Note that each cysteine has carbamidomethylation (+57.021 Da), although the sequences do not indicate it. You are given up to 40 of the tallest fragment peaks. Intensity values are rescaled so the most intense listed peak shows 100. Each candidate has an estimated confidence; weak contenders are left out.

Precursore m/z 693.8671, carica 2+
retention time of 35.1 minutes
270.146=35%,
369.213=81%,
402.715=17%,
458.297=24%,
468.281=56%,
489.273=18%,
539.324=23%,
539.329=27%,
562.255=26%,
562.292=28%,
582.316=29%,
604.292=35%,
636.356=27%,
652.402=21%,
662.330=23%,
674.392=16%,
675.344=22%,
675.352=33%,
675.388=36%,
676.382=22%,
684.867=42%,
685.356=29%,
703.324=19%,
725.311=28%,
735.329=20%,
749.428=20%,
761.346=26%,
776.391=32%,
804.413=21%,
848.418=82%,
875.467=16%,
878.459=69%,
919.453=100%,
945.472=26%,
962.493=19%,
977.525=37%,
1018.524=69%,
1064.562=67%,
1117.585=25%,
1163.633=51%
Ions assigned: 489.273 = y4; 604.292 = y5 +D; 735.329 = y6 +M; 848.418 = y7 +L; 919.453 = y8 +A; 1018.524 = y9 +V; 1117.585 = y10 +V; 270.146 = b2 +(+26.02)-DK; 369.213 = b3 +V; 468.281 = b4 +V; 539.324 = b5 +A; 652.402 = b6 +L; 684.867 = precursor-H2O(2+); 685.356 = precursor-NH3(2+)
Putative peptide: (+26.02)-DKVVALMDDLNK
Match confidence: unlikely
Next best: none
Neutral mass: 1385.720 Da

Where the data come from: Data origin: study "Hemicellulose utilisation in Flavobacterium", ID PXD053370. The analysed material came from Flavobacterium sp. F52. Experimental condition: strain: DSM2064 (UW101); material: whole cells; medium: minimal A medium with xyloglucan. The digesting enzyme was trypsin. MS used: Orbitrap Fusion.